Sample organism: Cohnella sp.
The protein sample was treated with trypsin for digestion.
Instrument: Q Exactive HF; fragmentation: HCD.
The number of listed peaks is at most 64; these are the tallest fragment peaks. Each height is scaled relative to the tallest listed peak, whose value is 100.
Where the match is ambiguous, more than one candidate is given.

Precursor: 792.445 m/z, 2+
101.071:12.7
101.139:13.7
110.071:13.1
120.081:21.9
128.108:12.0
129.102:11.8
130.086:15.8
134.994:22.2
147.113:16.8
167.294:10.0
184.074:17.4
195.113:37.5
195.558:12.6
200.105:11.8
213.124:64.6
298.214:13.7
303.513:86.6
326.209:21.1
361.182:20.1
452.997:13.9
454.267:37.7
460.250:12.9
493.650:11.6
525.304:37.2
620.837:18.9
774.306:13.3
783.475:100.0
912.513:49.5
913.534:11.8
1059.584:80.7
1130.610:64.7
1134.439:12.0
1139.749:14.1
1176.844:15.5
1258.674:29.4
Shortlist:
- (ac)-LGIQAFEPILVEGR [fairly high, 90%]
Mods: acetylation on the N-terminus | Monoisotopic mass: 1582.8719 Da | Explained intensity: 67% | Cleavages seen: 8 of 13 | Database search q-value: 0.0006 | Measured neutral mass: 1582.875 Da | Order not fixed by the main ion series: L1-G2, P8-L10, E12-R14
Peak identities: 101.071 -> imm. Q, 120.081 -> imm. F, 128.108 -> a1, 195.113 -> b2-H2O, 200.105 -> QA internal, 213.124 -> b2, 298.214 -> a3, 326.209 -> b3, 361.182 -> y3, 454.267 -> b4, 460.250 -> y4, 525.304 -> b5, 620.837 -> y11-H2O++, 783.475 -> y7, 912.513 -> y8, 1059.584 -> y9, 1130.610 -> y10, 1258.674 -> y11